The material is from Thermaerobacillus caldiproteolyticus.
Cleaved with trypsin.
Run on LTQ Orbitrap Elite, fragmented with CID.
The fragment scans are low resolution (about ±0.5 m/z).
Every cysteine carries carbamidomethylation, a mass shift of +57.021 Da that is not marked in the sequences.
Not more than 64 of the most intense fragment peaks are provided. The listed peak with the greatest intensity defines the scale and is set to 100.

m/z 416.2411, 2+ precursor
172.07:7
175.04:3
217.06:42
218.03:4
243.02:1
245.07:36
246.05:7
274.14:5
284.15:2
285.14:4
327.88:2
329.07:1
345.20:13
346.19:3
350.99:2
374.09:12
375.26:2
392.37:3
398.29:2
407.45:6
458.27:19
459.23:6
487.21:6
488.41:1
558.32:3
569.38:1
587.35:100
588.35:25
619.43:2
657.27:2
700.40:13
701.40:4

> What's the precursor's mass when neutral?
830.468 Da, which is the difference m/z − 1.00728 multiplied by 2.

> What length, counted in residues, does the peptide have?
Number of residues: 7.

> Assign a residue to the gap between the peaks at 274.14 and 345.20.
Spacing 71.06 -> alanine (A), residue mass 71.04.

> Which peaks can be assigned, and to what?
y(1) +R (175.04), y(2) +V (274.14), y(3) +A (345.20), y(4) +L (458.27), y(5) +E (587.35), y(6) +L (700.40), b(2) +ML (245.07), b(3) +E (374.09), b(4) +L (487.21), b(5) +A (558.32), b(6) +V (657.27), y(5)-H2O 2+ (285.14), a(2) (217.06), b(3) M+1 (375.26), y(5) M+1 (588.35), y(6) M+1 (701.40)

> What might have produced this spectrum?
MLELAVR
Posterior probability: 99%

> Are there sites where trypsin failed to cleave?
The peptide contains none.